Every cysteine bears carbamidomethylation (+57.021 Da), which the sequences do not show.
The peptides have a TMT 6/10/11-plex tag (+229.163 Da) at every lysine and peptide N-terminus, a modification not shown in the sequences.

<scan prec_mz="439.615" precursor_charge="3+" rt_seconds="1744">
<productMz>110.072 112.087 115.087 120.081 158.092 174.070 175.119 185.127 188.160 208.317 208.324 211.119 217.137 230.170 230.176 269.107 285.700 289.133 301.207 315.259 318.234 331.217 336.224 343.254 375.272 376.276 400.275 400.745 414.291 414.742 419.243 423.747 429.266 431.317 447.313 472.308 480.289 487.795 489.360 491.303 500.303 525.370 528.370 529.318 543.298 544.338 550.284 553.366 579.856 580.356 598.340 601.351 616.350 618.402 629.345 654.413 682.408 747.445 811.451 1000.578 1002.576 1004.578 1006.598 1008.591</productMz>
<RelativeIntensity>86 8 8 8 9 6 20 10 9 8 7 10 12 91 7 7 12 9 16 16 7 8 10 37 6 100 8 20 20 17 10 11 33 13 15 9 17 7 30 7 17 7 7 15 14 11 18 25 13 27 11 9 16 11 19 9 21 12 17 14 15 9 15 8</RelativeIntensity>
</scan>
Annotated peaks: 112.087 imm. R-NH3 | 230.170 tag ion | 285.700 b3^2 | 315.259 a1 | 343.254 b1 | 376.276 y1 | 414.291 b2 | 414.742 b5^2 | 487.795 y6^2 | 489.360 y2 | 553.366 b3-NH3 | 618.402 y3 | 682.408 b4-NH3 | 747.445 y4 | 811.451 b5-NH3
Best candidate: IAREEIK [0.70]; LAREEIK [0.25]
The I/L forms fit the peaks equally well.
Neutral mass: 1315.823 Da

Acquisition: The analysed material came from Homo sapiens. Sample details: run type: fraction series; material: cells; fraction: 4. The proteins underwent trypsin digestion. Precursors were fragmented using HCD; instrument: Q Exactive HF.